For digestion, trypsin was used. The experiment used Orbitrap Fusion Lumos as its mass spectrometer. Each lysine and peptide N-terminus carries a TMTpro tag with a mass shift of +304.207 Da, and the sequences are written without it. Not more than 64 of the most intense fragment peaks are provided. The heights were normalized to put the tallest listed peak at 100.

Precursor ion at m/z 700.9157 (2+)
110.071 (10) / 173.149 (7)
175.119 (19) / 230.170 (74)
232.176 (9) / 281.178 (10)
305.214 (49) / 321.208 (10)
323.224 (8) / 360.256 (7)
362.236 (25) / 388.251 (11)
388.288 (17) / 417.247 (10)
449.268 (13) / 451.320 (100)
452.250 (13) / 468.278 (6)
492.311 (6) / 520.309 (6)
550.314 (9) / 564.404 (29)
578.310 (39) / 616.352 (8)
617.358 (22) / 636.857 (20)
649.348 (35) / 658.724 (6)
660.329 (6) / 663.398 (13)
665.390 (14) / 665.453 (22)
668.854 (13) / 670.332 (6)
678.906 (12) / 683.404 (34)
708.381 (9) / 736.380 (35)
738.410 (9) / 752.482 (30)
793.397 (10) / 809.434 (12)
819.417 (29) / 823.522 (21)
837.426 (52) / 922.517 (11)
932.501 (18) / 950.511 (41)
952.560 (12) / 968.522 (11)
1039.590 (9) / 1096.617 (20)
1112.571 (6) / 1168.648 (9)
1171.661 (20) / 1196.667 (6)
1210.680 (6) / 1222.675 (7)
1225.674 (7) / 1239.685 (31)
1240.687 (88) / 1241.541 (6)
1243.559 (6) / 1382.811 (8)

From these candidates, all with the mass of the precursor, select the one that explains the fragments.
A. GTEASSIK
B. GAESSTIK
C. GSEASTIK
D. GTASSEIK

Answer: C (GSEASTIK). b and y ions that find a matching peak: 7 for A, 11 for B, 14 for C and 8 for D.

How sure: confident, 99%
Peak annotations:
cleaved tag	305.214
b1	362.236
b2	449.268
y1	451.320
a3	550.314
y2	564.404
b3	578.310
b4	649.348
y3	665.453
a5	708.381
b5	736.380
y4	752.482
a6	809.434
b6-H2O	819.417
y5	823.522
b6	837.426
a7	922.517
b7-H2O	932.501
b7	950.511
y6	952.560
y7	1039.590